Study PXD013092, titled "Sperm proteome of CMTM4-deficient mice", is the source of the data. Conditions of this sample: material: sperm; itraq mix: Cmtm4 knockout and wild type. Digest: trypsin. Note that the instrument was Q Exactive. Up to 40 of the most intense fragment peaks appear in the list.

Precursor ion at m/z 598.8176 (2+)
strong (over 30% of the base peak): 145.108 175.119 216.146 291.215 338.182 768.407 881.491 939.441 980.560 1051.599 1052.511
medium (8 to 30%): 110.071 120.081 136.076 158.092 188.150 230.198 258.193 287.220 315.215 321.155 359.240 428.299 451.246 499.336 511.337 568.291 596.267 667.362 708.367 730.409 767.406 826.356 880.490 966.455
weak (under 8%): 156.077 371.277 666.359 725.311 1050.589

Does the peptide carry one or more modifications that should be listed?
Yes, an iTRAQ 4-plex tag on the N-terminus.

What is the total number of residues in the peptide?
8 residues long.

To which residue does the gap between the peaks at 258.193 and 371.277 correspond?
The gap comes to 113.084. The residue that fits is leucine or isoleucine (L/I), residue mass 113.084.

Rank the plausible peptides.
{"[iTRAQ4plex]-LLTEEEYR": "very high, 99%"}

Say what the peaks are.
{"y1+": 175.119, "y2+": 338.182, "y4+": 596.267, "y5+": 725.311, "y6+": 826.356, "y7+": 939.441, "b1+": 258.193, "b2+": 371.277, "b5+": 730.409, "y1-NH3+": 158.092, "y2-NH3+": 321.155, "a1+": 230.198, "Imm-Y": 136.076, "cleaved tag": 145.108}

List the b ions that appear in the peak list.
b1, b2 and b5.